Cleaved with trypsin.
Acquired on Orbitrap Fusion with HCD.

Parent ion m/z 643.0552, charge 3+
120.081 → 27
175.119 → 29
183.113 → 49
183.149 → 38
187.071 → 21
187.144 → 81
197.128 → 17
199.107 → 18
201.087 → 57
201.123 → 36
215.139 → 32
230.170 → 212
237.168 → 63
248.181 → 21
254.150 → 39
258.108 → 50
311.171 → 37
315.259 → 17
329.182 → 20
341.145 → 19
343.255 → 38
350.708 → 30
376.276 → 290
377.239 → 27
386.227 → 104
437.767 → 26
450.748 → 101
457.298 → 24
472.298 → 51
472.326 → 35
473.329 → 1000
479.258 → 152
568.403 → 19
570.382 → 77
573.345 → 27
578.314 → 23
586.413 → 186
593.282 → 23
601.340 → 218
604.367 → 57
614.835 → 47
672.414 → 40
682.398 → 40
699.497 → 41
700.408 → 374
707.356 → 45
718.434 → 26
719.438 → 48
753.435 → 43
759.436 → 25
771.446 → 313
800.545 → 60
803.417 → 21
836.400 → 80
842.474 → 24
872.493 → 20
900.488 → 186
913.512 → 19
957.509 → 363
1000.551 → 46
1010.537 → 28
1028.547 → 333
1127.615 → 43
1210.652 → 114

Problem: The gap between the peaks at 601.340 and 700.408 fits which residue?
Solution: A gap of 99.068 fits valine (V), residue mass 99.068.

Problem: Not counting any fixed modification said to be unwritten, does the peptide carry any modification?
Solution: Yes, the peptide bears a TMT 6/10/11-plex tag on the N-terminus and a TMT 6/10/11-plex tag on K14.

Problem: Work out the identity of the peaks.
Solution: 376.276: y1+ +K(tmt), 473.329: y2+ +P, 237.168: y2++, 586.413: y3+ +L, 699.497: y4+ +I, 800.545: y5+ +T, 343.255: b1+ +(tmt)-L, 472.298: b2+ +E, 601.340: b3+ +E, 700.408: b4+ +V, 771.446: b5+ +A, 900.488: b6+ +E, 957.509: b7+ +G, 1028.547: b8+ +A, 1127.615: b9+ +V, 568.403: y3-H2O+, 682.398: b4-H2O+, 753.435: b5-H2O+, 1010.537: b8-H2O+, 1210.652: b10-H2O+, 315.259: a1+, 573.345: a3+, 672.414: a4+, 872.493: a6+, 1000.551: a8+, 183.113: internal VT-H2O, 187.071: internal EG, 187.144: internal TI-CO, 197.128: internal TI-H2O, 201.087: internal AE, 201.123: internal VT, 215.139: internal TI, 258.108: internal AEG, 329.182: internal GAVT, 230.170: whole tag

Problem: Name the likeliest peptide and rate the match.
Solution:
  (tmt)-LEEVAEGAVTILPK(tmt): 99%